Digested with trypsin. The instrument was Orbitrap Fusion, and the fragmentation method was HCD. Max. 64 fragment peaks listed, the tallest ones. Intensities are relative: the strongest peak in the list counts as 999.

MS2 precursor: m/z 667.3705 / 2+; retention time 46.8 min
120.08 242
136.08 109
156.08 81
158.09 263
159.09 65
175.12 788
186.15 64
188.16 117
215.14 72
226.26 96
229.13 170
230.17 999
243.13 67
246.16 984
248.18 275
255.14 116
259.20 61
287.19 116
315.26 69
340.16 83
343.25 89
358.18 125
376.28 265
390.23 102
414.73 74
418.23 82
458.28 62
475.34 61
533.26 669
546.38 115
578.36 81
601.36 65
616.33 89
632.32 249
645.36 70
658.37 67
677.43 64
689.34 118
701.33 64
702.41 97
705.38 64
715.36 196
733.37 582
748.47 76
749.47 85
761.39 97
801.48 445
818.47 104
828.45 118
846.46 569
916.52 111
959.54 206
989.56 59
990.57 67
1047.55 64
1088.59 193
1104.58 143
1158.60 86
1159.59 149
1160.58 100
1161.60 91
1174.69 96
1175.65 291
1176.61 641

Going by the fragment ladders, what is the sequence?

In neutral form, the 2+ precursor at m/z 667.3705 has a mass of 1332.726 Da.

y fragments, read from the C-terminus, starting with one water and one proton (19.018):
y1 175.12: +156.10 = R
y2 246.16: +71.04 = A
y 601.36: +355.20 = an unassigned stretch
y 702.41: +101.05 = T
y 801.48: +99.07 = V
y 916.52: +115.04 = D
y 1047.55: +131.03 = M
The last y ion falls 286.18 short of MH+, which corresponds to G with the terminal +229.16

b ladder as read from the N-terminus, with a proton (1.007) as the base:
b1 287.19: +286.18 = G with the terminal +229.16
b2 418.23: +131.04 = M
b3 533.26: +115.03 = D
b4 632.32: +99.06 = V
b5 733.37: +101.05 = T
b6 846.46: +113.09 = L/I
b7 959.54: +113.08 = L/I
b8 1088.59: +129.05 = E
MH+ - H2O - last b ion: 227.13 = possibly A + R, or L/I + N, or Q + V (order not shown)

So the match is [+229.1629]-GMDVTLLEAR, and its mass works out to 1332.727 Da. The mass differences alone cannot distinguish L from I.

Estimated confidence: 0.99
What each peak is:
158.09 → y1-NH3
175.12 → y1
215.14 → TL internal
229.13 → y2-NH3
230.17 → whole tag
243.13 → LE internal
246.16 → y2
259.20 → a1
287.19 → b1
390.23 → a2
418.23 → b2
533.26 → b3
601.36 → y5
632.32 → b4
658.37 → prec-H2O^2+
702.41 → y6
705.38 → a5
715.36 → b5-H2O
733.37 → b5
801.48 → y7
818.47 → a6
828.45 → b6-H2O
846.46 → b6
916.52 → y8
959.54 → b7
1047.55 → y9
1088.59 → b8